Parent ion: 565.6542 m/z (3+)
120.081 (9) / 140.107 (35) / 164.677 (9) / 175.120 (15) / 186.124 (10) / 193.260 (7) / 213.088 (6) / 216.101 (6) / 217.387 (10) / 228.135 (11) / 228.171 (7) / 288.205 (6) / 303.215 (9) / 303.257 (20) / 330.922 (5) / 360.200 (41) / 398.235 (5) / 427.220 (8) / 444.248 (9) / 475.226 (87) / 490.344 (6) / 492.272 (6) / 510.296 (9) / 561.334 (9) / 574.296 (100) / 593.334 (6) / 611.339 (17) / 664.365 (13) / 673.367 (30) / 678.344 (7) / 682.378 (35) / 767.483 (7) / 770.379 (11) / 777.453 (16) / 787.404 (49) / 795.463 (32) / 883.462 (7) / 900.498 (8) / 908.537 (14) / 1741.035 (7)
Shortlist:
1) TPDLK[+56.0262]ALLNVVDNAR (fairly confident)
Mods: propionylation on K5
Molecular formula: C74H127N21O24
Calculated mass: 1693.9363 Da
Precursor error: +2.6 ppm
Intensity explained: 75%
Bond coverage: 10 of 14
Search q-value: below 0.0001
Taxon: Homo sapiens
Precursor neutral mass: 1693.941 Da
Order taken from the database: T1-L4, N13-A14
Peak identities: 175.120 y1 | 213.088 int(PD) | 228.135 int(LN) | 360.200 y3 | 398.235 b7 2+ | 427.220 b4 | 475.226 y4 | 510.296 int(PDLK[+56.0262]) | 561.334 b10 2+ | 574.296 y5 | 593.334 b5-H2O | 611.339 b5 | 664.365 b6-H2O | 673.367 y6 | 682.378 b6 | 770.379 y7-NH3 | 777.453 b7-H2O | 787.404 y7 | 795.463 b7 | 883.462 y8-NH3 | 900.498 y8 | 908.537 b8

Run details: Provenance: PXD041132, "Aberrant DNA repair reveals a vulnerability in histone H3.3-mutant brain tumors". The sample material stems from Homo sapiens. Experimental condition: strain: U2OS; material: cells (histone gel bands from total extract). Proteolytic enzyme: trypsin. Instrument: Q Exactive HF (fragmentation by HCD).